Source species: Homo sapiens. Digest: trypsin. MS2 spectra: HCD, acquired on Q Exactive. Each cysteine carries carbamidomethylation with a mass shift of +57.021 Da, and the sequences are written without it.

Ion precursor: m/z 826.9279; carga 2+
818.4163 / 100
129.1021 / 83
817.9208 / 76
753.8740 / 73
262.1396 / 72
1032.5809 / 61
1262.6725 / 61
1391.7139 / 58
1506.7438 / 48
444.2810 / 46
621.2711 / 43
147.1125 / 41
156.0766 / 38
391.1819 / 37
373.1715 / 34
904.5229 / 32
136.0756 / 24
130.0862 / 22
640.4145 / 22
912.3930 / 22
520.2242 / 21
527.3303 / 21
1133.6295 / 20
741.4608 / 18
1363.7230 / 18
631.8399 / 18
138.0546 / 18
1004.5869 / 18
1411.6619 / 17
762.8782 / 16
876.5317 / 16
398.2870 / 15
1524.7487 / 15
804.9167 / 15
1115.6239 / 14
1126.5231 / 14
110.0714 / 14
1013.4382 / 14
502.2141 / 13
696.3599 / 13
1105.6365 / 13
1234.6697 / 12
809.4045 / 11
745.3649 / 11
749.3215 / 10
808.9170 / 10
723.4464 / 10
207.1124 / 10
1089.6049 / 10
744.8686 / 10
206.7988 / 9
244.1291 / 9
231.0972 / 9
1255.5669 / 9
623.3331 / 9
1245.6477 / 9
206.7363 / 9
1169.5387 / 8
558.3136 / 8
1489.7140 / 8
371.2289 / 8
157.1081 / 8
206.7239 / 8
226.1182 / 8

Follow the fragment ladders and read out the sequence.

The neutral mass of the precursor (m/z 826.9279, 2+) is 1651.841 Da.

The y series is read from the C-terminus and starts from water plus a proton (19.018):
y1 147.1125: +128.0947 = K
y2 262.1396: +115.0271 = D
y3 391.1819: +129.0423 = E
y4 520.2242: +129.0423 = E
y5 621.2711: +101.0469 = T
y7 912.3930: +291.1219 = a gap that fits Q + Y (order open)
y8 1013.4382: +101.0452 = T
y9 1126.5231: +113.0849 = L/I
y10 1255.5669: +129.0438 = E
Beyond the last y ion, up to the whole peptide (MH+): 397.28 = a gap of unknown composition

Reading the b ions from the N-terminus, with a proton (1.007) as the start:
b ion 398.2870: +397.2797 = a gap of unknown composition
b ion 527.3303: +129.0433 = E
b ion 640.4145: +113.0842 = L/I
b ion 741.4608: +101.0463 = T
b ion 904.5229: +163.0621 = Y
b ion 1032.5809: +128.0580 = Q
b ion 1133.6295: +101.0486 = T
b ion 1262.6725: +129.0430 = E
b ion 1391.7139: +129.0414 = E
b ion 1506.7438: +115.0299 = D
Gap between the last b ion and the whole peptide (MH+, less water): 128.09 = K

The steps fix <397.2797>ELTYQTEEDK, where a mass stands for residues that they leave open. Read L as L or I.

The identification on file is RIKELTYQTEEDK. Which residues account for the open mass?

The gap of 397.2797 is RIK, calculated 397.280.
The whole peptide comes to 1651.842 Da, against 1651.841 measured.

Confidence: secure, 99%
Peak identities: 129.10 y1-H2O | 130.09 y1-NH3 | 136.08 immonium Y | 147.11 y1 | 231.10 internal TE | 244.13 y2-H2O | 262.14 y2 | 371.23 internal IKE | 373.17 y3-H2O | 391.18 y3 | 398.29 b3 | 502.21 y4-H2O | 520.22 y4 | 527.33 b4 | 558.31 b9-H2O++ | 621.27 y5 | 631.84 b10++ | 640.41 b5 | 696.36 b11++ | 723.45 b6-H2O | 741.46 b6 | 744.87 b12-H2O++ | 745.36 b12-NH3++ | 753.87 b12++ | 817.92 p-H2O++ | 818.42 p-NH3++ | 876.53 a7 | 904.52 b7 | 912.39 y7 | 1004.59 a8 | 1013.44 y8 | 1032.58 b8 | 1105.64 a9 | 1115.62 b9-H2O | 1126.52 y9 | 1133.63 b9 | 1234.67 a10 | 1245.65 b10-NH3 | 1255.57 y10 | 1262.67 b10 | 1363.72 a11 | 1391.71 b11 | 1489.71 b12-NH3 | 1506.74 b12